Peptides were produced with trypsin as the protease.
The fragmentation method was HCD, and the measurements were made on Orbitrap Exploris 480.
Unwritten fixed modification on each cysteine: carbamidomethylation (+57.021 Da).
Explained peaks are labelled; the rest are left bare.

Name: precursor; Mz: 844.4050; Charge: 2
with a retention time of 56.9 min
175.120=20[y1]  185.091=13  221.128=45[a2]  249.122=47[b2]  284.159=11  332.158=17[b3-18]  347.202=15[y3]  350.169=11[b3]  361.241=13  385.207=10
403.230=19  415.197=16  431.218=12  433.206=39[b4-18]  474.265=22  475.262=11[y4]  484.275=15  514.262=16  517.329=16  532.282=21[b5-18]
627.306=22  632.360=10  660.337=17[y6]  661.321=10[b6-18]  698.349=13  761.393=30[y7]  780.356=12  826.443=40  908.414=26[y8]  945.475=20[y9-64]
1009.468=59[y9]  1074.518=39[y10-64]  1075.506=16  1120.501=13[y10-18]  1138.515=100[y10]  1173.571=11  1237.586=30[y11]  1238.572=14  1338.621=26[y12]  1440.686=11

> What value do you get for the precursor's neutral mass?
It is 1686.795 Da, since (m/z − 1.00728) × 2 gives that value.

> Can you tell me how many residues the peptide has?
15 amino acid residues.

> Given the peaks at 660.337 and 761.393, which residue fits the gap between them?
The two peaks differ by 101.056; this matches threonine (T), residue mass 101.048.

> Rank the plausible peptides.
- TFTTVETM(+15.99)TNAQTAR - 0.99

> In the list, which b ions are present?
b2 and b3.

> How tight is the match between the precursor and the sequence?
Compared with the calculated m/z (844.4014), the error amounts to +4.2 ppm.

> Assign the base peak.
The signal at m/z 1138.515 corresponds to y10, namely the last 10 residues (ETMTNAQTAR), charge 1+.

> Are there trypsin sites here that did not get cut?
None were missed.